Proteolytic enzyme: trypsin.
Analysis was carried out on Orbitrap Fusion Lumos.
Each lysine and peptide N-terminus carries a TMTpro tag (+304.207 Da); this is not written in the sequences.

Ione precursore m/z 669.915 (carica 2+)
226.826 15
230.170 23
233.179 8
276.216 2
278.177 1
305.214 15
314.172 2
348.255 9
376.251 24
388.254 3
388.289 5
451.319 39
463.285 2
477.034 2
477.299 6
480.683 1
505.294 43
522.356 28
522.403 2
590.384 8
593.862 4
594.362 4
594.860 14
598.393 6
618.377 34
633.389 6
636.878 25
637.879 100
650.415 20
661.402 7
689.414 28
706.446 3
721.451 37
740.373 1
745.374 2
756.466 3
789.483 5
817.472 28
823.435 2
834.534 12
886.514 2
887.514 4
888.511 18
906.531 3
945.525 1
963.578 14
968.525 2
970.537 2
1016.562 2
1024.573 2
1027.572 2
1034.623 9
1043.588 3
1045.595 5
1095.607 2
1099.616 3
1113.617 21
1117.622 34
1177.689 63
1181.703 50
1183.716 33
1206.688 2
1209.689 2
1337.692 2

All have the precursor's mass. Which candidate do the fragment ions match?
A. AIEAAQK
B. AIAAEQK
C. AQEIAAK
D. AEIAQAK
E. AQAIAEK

Answer: D (AEIAQAK).

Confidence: 0.99
Annotation:
451.319: y1
522.356: y2
650.415: y3
721.451: y4
834.534: y5
963.578: y6
376.251: b1
505.294: b2
618.377: b3
689.414: b4
817.472: b5
888.511: b6
633.389: y3-NH3
348.255: a1
477.299: a2
590.384: a3
789.483: a5
661.402: p-NH3(2+)
314.172: internal EIA
305.214: tag ion